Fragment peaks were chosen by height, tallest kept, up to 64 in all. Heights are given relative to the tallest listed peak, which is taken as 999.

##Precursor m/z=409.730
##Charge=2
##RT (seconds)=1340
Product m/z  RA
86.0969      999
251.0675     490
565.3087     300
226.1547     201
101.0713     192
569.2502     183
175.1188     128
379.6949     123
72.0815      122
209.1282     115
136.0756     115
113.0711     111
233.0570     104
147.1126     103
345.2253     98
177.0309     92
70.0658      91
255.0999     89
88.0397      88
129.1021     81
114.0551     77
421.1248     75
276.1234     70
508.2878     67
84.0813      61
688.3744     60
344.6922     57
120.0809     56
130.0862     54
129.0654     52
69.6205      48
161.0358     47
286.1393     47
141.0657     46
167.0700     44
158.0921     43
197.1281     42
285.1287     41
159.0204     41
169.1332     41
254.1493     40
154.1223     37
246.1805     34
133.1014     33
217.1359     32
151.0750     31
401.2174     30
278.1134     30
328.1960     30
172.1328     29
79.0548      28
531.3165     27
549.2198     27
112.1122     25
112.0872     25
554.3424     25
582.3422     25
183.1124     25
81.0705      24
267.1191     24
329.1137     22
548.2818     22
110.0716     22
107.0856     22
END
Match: [Delta:H(2)C(2)]-NLGYGLR - fairly confident
PTMs: an acetaldehyde adduct on the N-terminus
Theoretical neutral mass: 817.4446 Da
Explained intensity: 41%
Bonds covered: 5 of 6
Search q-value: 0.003
Order taken from the database: G5-L6
Explained peaks: 86.0969 immonium L/I, 112.0872 immonium R-17, 113.0711 a1, 136.0756 immonium Y, 141.0657 b1, 158.0921 y1-17, 175.1188 y1, 226.1547 a2, 254.1493 b2, 278.1134 internal GYG, 328.1960 y3-17, 345.2253 y3, 401.2174 precursor-17^2, 508.2878 y4, 548.2818 y5-17, 565.3087 y5

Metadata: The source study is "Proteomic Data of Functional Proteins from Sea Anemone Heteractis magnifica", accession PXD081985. Tissue lysed in urea buffer with protease inhibitors, 10 kDa ultrafiltration, TCEP reduction, iodoacetamide alkylation, acetone precipitation, trypsin digestion, C18 desalting; Easy-nanoLC 1200 with Q Exactive Plus, positive mode, HCD data-dependent acquisition. Proteolytic enzyme: trypsin. The method of fragmentation was HCD.